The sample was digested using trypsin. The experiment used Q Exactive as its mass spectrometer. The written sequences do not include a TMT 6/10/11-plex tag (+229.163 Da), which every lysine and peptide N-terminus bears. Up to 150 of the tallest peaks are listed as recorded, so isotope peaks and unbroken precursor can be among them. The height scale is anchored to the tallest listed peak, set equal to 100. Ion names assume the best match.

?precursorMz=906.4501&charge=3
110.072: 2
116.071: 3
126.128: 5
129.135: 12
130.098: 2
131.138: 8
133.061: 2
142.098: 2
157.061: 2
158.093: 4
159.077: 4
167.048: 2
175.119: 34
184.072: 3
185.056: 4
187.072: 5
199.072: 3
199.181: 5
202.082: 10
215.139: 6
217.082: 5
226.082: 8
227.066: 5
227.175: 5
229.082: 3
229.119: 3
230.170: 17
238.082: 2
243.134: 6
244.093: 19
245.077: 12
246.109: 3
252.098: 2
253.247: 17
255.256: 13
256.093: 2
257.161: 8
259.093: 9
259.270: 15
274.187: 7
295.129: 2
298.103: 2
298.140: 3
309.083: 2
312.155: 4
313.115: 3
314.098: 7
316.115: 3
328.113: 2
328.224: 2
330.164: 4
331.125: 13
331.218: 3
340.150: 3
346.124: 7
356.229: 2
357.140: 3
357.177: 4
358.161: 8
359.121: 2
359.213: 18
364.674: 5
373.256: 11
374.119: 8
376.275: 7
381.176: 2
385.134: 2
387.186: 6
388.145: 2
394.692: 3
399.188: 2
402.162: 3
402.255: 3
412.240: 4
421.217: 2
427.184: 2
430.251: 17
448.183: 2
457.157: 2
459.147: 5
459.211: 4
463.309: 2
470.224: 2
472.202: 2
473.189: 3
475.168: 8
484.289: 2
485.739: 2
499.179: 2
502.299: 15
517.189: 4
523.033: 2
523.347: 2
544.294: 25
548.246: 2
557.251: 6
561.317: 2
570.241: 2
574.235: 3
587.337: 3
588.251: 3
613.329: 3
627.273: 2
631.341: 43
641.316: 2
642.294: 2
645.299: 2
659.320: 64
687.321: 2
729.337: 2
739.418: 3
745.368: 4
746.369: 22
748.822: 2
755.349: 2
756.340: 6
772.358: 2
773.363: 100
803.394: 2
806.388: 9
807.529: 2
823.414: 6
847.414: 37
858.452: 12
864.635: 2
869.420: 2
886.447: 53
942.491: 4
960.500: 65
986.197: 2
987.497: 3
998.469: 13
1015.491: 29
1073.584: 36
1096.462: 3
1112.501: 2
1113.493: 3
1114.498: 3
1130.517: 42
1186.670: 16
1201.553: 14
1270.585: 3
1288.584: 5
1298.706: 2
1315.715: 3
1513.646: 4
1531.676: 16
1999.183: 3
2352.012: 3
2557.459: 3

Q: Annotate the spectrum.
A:
175.119	y1 +R
274.187	y2 +V
373.256	y3 +V
502.299	y4 +E
631.341	y5 +E
746.369	y6 +D
847.414	y7 +T
960.500	y8 +L
1073.584	y9 +I
1186.670	y10 +L
1315.715	y11 +E
359.213	b1 +E
430.251	b2 +A
544.294	b3 +N
659.320	b4 +D
773.363	b5 +N
886.447	b6 +L
1015.491	b7 +E
1130.517	b8 +D
1201.553	b9 +A
1288.584	b10 +S
1531.676	b12 +NE
158.093	y1-NH3
257.161	y2-NH3
356.229	y3-NH3
484.289	y4-H2O
613.329	y5-H2O
729.337	y6-NH3
942.491	y8-H2O
412.240	b2-H2O
641.316	b4-H2O
642.294	b4-NH3
755.349	b5-H2O
756.340	b5-NH3
869.420	b6-NH3
998.469	b7-NH3
1112.501	b8-H2O
1113.493	b8-NH3
1270.585	b10-H2O
331.218	a1
402.255	a2
745.368	a5
858.452	a6
987.497	a7
159.077	int AS
184.072	int SN-H2O
187.072	int DA
199.072	int TD-H2O
199.181	int LI-CO
202.082	int SN
215.139	int LT
217.082	int TD
226.082	int NE-H2O
227.066	int ED-H2O
227.175	int LI
229.119	int EV
243.134	int LE
244.093	int NE
245.077	int ED
259.093	int EE
298.103	int EDA-H2O
312.155	int LTD-H2O
313.115	int SNE-H2O
316.115	int EDA
328.113	int TDE-H2O
328.224	int ILT
330.164	int LTD
331.125	int SNE
340.150	int LED-H2O
346.124	int TDE
357.177	int NLE
358.161	int LED
374.119	int DEE
388.145	int DASN
402.162	int ASNE
459.211	int LTDE
472.202	int DNLE
473.189	int DEEV
475.168	int TDEE
230.170	cleaved tag
126.128	tag reporter
129.135	tag reporter
131.138	tag reporter
1114.498	b8-NH3 isotope

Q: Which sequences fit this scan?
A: EANDNLEDASNELILTDEEVVR (very high, 99%)